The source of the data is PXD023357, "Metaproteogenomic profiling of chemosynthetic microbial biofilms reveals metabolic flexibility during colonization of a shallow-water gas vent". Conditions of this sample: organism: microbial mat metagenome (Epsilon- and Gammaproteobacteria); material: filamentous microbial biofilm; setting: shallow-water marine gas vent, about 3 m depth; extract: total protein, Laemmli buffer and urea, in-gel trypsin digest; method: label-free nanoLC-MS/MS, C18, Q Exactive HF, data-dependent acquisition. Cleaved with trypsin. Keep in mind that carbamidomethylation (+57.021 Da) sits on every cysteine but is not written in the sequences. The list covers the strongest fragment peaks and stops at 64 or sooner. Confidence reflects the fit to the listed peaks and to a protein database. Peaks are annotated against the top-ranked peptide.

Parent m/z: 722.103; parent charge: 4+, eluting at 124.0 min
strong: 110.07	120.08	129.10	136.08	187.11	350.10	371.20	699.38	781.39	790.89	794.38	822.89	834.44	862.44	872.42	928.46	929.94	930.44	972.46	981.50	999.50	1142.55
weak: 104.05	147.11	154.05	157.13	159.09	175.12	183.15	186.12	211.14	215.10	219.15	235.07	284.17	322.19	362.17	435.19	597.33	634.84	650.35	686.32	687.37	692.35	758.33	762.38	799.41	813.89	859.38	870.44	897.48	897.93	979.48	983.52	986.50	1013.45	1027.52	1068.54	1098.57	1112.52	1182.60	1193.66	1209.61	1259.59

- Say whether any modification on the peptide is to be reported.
  Yes: oxidation on M14.

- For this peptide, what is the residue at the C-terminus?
  Lysine [K].

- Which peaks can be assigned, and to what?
  147.11 (y1 +K), 284.17 (y2 +H), 371.20 (y3 +S), 699.38 (y6 +SQI), 862.44 (y7 +Y), 999.50 (y8 +H), 1098.57 (y9 +V), 634.84 (y11 2+ +GL), 692.35 (y12 2+ +D), 794.38 (y14 2+ +GM[+15.9949]), 822.89 (y15 2+ +G), 872.42 (y16 2+ +V), 929.94 (y17 2+ +D), 979.48 (y18 2+ +V), 650.35 (b6), 781.39 (b7 +M), 928.46 (b8 +F), 1027.52 (b9 +V), 1142.55 (b10 +D), 129.10 (y1-H2O), 981.50 (y8-H2O), 762.38 (y14-CH4SO 2+), 790.89 (y15-CH4SO 2+), 813.89 (y15-H2O 2+), 187.11 (int VD-CO), 215.10 (int VD), 362.17 (int FVD), 104.05 (Imm-M), 110.07 (Imm-H), 120.08 (Imm-F), 136.08 (Imm-Y), 930.44 (y17 2+ 13C)

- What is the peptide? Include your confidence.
  KITSYGMFVDVGGM[+15.9949]DGLVHYSQISHK
Estimated confidence: high

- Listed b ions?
  b6, b7, b8, b9 and b10.